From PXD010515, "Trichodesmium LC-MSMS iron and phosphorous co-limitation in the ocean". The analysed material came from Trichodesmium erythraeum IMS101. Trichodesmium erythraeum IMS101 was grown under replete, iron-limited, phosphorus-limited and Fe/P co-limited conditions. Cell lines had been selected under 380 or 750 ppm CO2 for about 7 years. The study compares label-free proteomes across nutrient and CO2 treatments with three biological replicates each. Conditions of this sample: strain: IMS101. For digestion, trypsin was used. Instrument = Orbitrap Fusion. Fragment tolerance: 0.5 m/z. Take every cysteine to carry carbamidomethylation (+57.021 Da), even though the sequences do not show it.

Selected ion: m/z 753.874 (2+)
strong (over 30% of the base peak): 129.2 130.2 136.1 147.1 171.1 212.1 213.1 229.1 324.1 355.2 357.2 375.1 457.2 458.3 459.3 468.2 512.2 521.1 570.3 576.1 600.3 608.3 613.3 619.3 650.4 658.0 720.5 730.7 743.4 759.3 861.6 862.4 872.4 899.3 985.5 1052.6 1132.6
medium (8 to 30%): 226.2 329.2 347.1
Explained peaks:
y1	147.1
y3	357.2
y4	458.3
y6	743.4
y8	985.5
y9	1132.6
b3	375.1
a3	347.1
y4 13C	459.3
Possible peptides: {"MNEFNQWVTPLK": 0.99}
Molecular formula: C69H103N17O19S
Monoisotopic mass: 1505.7337 Da
Matched intensity: 29%
Bonds covered: 6 of 11
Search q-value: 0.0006
Organism: Trichodesmium erythraeum
Observed mass: 1505.733 Da